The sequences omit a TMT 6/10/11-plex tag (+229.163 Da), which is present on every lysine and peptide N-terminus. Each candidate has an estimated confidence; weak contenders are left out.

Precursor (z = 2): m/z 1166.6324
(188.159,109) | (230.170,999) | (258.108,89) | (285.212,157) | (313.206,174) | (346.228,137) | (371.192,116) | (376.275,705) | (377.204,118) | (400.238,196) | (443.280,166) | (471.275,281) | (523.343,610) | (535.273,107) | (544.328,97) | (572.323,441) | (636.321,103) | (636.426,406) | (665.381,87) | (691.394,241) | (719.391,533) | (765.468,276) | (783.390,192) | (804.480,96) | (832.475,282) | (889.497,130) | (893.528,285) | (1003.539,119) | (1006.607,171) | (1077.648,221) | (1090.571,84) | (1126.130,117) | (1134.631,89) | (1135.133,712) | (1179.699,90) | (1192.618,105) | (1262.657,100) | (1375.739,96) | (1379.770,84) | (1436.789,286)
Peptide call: M[Oxidation]SATFIGNSTAIQELFK
Reliability: 55%
Lower-ranked matches: M[Oxidation]SATFIGNSTAIQEIFK (40%)
Neutral mass: 2331.250 Da
Marked peaks for the leading candidate:
(188.159,109) "n/a" | (230.170,999) "whole tag" | (258.108,89) "n/a" | (285.212,157) "n/a" | (313.206,174) "n/a" | (346.228,137) "n/a" | (371.192,116) "internal IQE" | (376.275,705) "y1" | (377.204,118) "b1" | (400.238,196) "b2-CH4SO" | (443.280,166) "n/a" | (471.275,281) "b3-CH4SO" | (523.343,610) "y2" | (535.273,107) "b3" | (544.328,97) "n/a" | (572.323,441) "b4-CH4SO" | (636.321,103) "b4" | (636.426,406) "y3" | (665.381,87) "n/a" | (691.394,241) "n/a" | (719.391,533) "b5-CH4SO" | (765.468,276) "y4" | (783.390,192) "b5" | (804.480,96) "n/a" | (832.475,282) "b6-CH4SO" | (889.497,130) "b7-CH4SO" | (893.528,285) "y5" | (1003.539,119) "b8-CH4SO" | (1006.607,171) "y6" | (1077.648,221) "y7" | (1090.571,84) "b9-CH4SO" | (1126.130,117) "n/a" | (1134.631,89) "p-CH4SO++" | (1135.133,712) "n/a" | (1179.699,90) "n/a" | (1192.618,105) "n/a" | (1262.657,100) "b11-CH4SO" | (1375.739,96) "b12-CH4SO" | (1379.770,84) "y10" | (1436.789,286) "y11"

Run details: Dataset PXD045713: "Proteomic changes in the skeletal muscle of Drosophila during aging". The material is from Drosophila melanogaster. The sample: run type: fraction series; strain: w1118; material: thorax (skeletal muscle), male; mixed conditions: age 1 week and 8 weeks; fraction: 2. Digest: trypsin. Mass spectrometer Orbitrap Fusion, fragmentation HCD.